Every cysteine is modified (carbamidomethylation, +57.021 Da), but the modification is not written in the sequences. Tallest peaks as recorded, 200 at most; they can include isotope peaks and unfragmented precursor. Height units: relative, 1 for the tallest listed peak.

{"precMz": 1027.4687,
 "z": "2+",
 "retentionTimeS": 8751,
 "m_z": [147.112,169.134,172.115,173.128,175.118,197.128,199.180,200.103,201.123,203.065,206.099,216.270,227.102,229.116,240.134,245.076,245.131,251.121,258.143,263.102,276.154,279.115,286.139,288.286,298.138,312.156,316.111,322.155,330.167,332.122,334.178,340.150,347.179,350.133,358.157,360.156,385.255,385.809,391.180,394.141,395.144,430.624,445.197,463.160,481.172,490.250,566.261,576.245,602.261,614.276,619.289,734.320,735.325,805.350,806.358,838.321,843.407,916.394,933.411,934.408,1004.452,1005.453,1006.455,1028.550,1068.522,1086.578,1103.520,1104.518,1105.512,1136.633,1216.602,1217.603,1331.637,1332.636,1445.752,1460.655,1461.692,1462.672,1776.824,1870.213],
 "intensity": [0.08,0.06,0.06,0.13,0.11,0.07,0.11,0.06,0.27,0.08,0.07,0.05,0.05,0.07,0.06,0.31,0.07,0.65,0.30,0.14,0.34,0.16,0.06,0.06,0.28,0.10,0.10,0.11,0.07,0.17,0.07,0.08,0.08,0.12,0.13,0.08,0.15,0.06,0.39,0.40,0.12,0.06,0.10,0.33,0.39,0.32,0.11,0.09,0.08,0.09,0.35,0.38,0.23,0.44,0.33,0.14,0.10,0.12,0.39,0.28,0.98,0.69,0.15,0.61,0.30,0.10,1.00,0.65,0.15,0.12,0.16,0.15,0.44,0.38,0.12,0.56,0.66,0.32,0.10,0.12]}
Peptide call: MFDSIEDIVAQADEVDEK
Reliability: 0.99
Modifications: none
Error: +1.5 ppm
Share of listed intensity explained: 75%
Protein match: Dolichyl-diphosphooligosaccharide--protein glycosyltransferase subunit 2 (MEDL_56107, A0A8S3UP20)
Location: 176-193
Species: Mytilus edulis
Neutral mass: 2052.923 Da
Order not shown by the fragments: M1-F2
Fragment assignments: [(147.112, "y_1"), (173.128, "int SI-CO"), (200.103, "int AQ"), (201.123, "int SI"), (203.065, "int DS"), (229.116, "int DI"), (245.076, "int ED"), (251.121, "a_2"), (258.143, "y_2-H2O"), (263.102, "int FD"), (276.154, "y_2"), (279.115, "b_2"), (312.156, "int SIE-H2O"), (316.111, "int ADE"), (330.167, "int SIE"), (332.122, "int FDS-H2O"), (340.150, "int IED-H2O"), (350.133, "int FDS"), (358.157, "int IED"), (391.180, "y_3"), (394.141, "b_3"), (395.144, "b_3 iso1"), (463.160, "b_4-H2O"), (481.172, "b_4"), (490.250, "y_4"), (576.245, "b_5-H2O"), (602.261, "y_5-NH3"), (619.289, "y_5"), (734.320, "y_6"), (735.325, "y_6 iso1"), (805.350, "y_7"), (806.358, "y_7 iso1"), (838.321, "b_7"), (916.394, "y_8-NH3"), (933.411, "y_8"), (934.408, "y_8 iso1"), (1004.452, "y_9"), (1005.453, "y_9 iso1"), (1006.455, "y_9 iso2"), (1103.520, "y_10"), (1104.518, "y_10 iso1"), (1105.512, "y_10 iso2"), (1216.602, "y_11"), (1217.603, "y_11 iso1"), (1331.637, "y_12"), (1332.636, "y_12 iso1"), (1460.655, "y_13")]

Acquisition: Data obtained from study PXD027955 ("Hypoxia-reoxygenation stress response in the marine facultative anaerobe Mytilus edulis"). Source organism: Mytilus edulis. Sample details: material: digestive gland mitochondria; extract: phosphoprotein enrichment; treatment: hypoxia-reoxygenation (10 min anoxia, 15 min reoxygenation). Proteins were digested with trypsin. The data come from Q Exactive.